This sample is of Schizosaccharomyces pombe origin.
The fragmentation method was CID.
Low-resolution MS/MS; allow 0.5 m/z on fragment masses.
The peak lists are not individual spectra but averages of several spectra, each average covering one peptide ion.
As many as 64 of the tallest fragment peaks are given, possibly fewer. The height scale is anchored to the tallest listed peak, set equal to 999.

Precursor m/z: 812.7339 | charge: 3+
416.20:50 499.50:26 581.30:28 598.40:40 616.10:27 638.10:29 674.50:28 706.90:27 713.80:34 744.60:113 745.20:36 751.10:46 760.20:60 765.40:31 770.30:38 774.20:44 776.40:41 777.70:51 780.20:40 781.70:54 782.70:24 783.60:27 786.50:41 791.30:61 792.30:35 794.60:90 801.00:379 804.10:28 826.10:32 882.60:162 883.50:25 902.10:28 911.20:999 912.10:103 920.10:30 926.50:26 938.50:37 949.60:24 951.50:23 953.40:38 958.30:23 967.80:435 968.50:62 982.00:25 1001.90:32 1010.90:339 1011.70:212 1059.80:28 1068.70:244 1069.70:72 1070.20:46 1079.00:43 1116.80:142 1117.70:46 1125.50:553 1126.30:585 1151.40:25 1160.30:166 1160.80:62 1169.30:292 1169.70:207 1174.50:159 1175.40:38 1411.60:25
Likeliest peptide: VSNDSLGYIFESNVFGHFYLK
Match confidence: 99%
PTMs: none | Share of listed intensity explained: 57% | From protein: 3-keto-steroid reductase erg27 (erg27, O74732) | Location: 141-161 | Protein's organism: Schizosaccharomyces pombe | Order not shown by the fragments: F10-N13, V14-K21
Peak labels: 744.60 [y12^2], 801.00 [y13^2 +I], 882.60 [y14^2 +Y], 911.20 [y15^2 +G], 967.80 [y16^2 +L], 1010.90 [y17^2 +S], 1068.70 [y18^2 +D], 1125.50 [y19^2 +N], 1169.30 [y20^2 +S], 416.20 [b4], 949.60 [b9], 713.80 [b13^2], 1116.80 [y19-H2O^2], 1160.30 [y20-H2O^2]